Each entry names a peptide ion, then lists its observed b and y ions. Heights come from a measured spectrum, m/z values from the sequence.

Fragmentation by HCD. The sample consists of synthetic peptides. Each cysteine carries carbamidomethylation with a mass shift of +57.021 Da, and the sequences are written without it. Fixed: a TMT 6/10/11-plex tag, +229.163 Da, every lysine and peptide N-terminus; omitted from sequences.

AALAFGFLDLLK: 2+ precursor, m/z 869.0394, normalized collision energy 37
301.207	330	b1
372.244	649	b2
376.276	999	y1
485.328	609	b3
489.360	390	y2
556.366	679	b4
602.444	679	y3
703.434	240	b5
717.471	190	y4
760.456	220	b6
830.555	190	y5
907.524	220	b7
1034.645	320	y7
1135.635	370	b9
1181.713	250	y8
1248.719	160	b10
1365.834	120	y10

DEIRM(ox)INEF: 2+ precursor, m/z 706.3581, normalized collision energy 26
345.197	320	b1
372.216	80	b4++
409.172	50	y3
445.734	70	b5++
474.240	529	b2
502.276	110	b6++
559.297	200	b7++
587.324	130	b3
623.819	999	b8++
743.425	100	b4
825.392	60	y6
938.476	350	y7
1003.544	220	b6
1067.519	200	y8
1117.587	70	b7

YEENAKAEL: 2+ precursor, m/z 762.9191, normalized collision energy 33
393.234	250	b1
522.276	240	b2
597.332	480	b6++
632.851	430	b7++
651.319	180	b3
689.440	120	y4
697.372	999	b8++
760.477	110	y5
765.362	130	b4
836.399	80	b5
874.520	130	y6
1003.562	110	y7
1132.605	140	y8

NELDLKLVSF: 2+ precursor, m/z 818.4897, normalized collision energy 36
166.086	20	y1
253.118	40	y2
344.213	200	b1
473.256	410	b2
586.358	969	b6++
642.900	899	b7++
692.434	689	b8++
701.367	999	b4
735.950	210	b9++
814.451	270	b5
822.529	160	y5
935.613	360	y6
1050.640	120	y7
1163.724	100	y8
1171.709	30	b6
1284.793	30	b7
1292.766	60	y9

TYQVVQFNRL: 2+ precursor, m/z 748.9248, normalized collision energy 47
132.102	10	y1
288.203	70	y2
331.218	430	b1
402.246	40	y3
494.281	400	b2
549.314	50	y4
622.340	999	b3
677.373	60	y5
721.408	480	b4
776.441	50	y6
820.477	150	b5
875.510	30	y7
948.535	50	b6
1003.568	10	y8
1166.632	30	y9

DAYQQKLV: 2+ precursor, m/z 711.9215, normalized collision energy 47
231.170	80	y2
345.197	999	b1
416.234	649	b2
579.298	450	b3
588.428	110	y3
596.840	40	b6++
707.356	330	b4
716.487	50	y4
835.415	180	b5
844.545	20	y5
1078.646	20	y7

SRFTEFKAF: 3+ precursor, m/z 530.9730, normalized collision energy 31
166.086	512	y1
237.123	256	y2
237.155	329	b2++
310.690	97	b3++
361.213	110	b4++
425.735	597	b5++
499.269	122	b6++
594.381	804	y3
677.898	207	b7++
741.450	999	y4
850.462	183	b5
870.492	292	y5
971.540	183	y6
997.530	110	b6
1118.608	171	y7

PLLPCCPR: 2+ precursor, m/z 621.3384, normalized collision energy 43
175.119	290	y1
272.172	350	y2
327.223	60	b1
432.202	110	y3
440.307	949	b2
553.391	999	b3
592.233	30	y4
650.444	20	b4
689.286	480	y5
802.370	140	y6
810.474	60	b5
915.454	70	y7

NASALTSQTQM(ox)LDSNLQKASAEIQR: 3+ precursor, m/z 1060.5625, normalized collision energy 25
175.119	91	y1
416.262	91	y3
774.410	91	y7
787.451	999	b6
1239.157	91	b19++
1383.219	182	y23++
1606.794	182	b13

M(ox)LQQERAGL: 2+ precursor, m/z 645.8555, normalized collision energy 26
132.102	108	y1
189.123	243	y2
260.160	95	y3
377.206	554	b1
416.262	851	y4
490.290	283	b2
516.279	999	b6++
545.304	149	y5
551.797	338	b7++
580.308	459	b8++
618.348	419	b3
673.363	283	y6
746.407	270	b4
801.421	351	y7
875.449	580	b5
914.505	716	y8

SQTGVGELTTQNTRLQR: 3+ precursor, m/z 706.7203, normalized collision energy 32
175.119	659	y1
286.685	30	y4++
303.178	120	y2
317.202	230	b1
337.209	40	y5++
394.230	30	y6++
416.262	200	y3
445.261	280	b2
458.260	40	y7++
508.783	60	y8++
546.308	180	b3
559.307	90	y9++
572.363	20	y4
603.330	859	b4
615.849	230	y10++
673.410	40	y5
680.371	30	y11++
702.398	470	b5
708.881	100	y12++
758.416	90	y13++
759.420	599	b6
786.926	110	y14++
787.453	120	y6
837.450	140	y15++
851.950	90	b14++
888.462	999	b7
901.479	90	y16++
908.492	40	b15++
915.512	40	y7
972.521	240	b16++
1001.547	200	b8
1016.560	40	y8
1102.594	80	b9
1117.607	50	y9
1203.642	30	b10
1230.691	20	y10
1331.700	20	b11
1359.734	20	y11
1416.755	60	y12

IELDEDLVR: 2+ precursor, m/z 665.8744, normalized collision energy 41
175.119	999	y1
274.187	100	y2
316.174	20	y5++
343.254	330	b1
387.271	999	y3
472.297	430	b2
502.298	220	y4
585.381	160	b3
631.341	450	y5
700.408	500	b4
746.368	60	y6
829.450	110	b5
859.452	110	y7
944.477	719	b6
988.495	110	y8
1057.562	90	b7
1156.630	70	b8

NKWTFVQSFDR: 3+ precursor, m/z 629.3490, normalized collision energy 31
175.119	929	y1
290.146	30	y2
344.213	80	b1
351.239	230	b2++
437.214	20	y3
444.279	250	b3++
494.803	370	b4++
524.246	80	y4
568.337	410	b5++
617.871	410	b6++
652.305	150	y5
681.900	370	b7++
701.471	10	b2
725.416	260	b8++
751.373	140	y6
771.917	110	y10++
798.951	60	b9++
856.464	999	b10++
887.550	20	b3
898.442	190	y7
999.489	150	y8
1135.666	30	b5
1185.569	110	y9

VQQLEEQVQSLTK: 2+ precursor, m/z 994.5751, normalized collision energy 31
329.239	999	b1
376.276	919	y1
457.297	749	b2
477.323	939	y2
585.356	789	b3
590.407	370	y3
677.440	809	y4
698.440	649	b4
805.498	749	y5
827.482	669	b5
830.459	30	y12++
904.567	440	y6
956.525	549	b6
1032.625	430	y7
1084.584	639	b7
1161.668	410	y8
1183.652	519	b8
1290.710	410	y9
1311.711	340	b9
1398.743	160	b10
1403.794	280	y10
1511.827	100	b11
1531.853	160	y11
1612.874	120	b12
1659.911	260	y12